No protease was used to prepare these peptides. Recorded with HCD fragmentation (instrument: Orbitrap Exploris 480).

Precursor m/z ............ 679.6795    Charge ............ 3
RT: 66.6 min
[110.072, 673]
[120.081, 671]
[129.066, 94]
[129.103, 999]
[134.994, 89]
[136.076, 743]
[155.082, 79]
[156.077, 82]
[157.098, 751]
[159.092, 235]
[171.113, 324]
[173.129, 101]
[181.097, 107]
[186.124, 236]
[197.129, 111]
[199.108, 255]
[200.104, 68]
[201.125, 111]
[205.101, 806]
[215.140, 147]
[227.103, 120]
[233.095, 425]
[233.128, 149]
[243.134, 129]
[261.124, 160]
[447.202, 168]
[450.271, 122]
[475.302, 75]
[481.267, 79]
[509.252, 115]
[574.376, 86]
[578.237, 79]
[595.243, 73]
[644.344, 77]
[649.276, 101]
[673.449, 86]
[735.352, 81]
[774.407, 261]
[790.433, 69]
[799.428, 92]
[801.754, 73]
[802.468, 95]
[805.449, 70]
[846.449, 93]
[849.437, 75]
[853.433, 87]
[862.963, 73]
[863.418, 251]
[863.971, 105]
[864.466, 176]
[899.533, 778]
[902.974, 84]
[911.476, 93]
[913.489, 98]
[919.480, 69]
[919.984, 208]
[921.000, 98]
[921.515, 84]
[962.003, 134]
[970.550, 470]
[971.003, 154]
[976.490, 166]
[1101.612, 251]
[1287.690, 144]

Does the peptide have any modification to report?
No modification to report.

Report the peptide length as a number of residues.
18 residues long.

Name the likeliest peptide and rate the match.
TMVGTPYWMAPEVVTRKA (confidence 0.99)

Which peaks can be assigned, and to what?
475.302 y4, 574.376 y5, 802.468 y7, 899.533 y8, 450.271 y8(2+), 1101.612 y10, 1287.690 y11, 644.344 y11(2+), 774.407 y13(2+), 853.433 y15(2+), 902.974 y16(2+), 233.095 b2, 201.125 y2-NH3, 205.101 a2, 447.202 int PYW, 136.076 imm. Y, 159.092 imm. W

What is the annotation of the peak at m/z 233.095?
mz=233.095; ion=b2; description=the first 2 residues (TM), charge 1+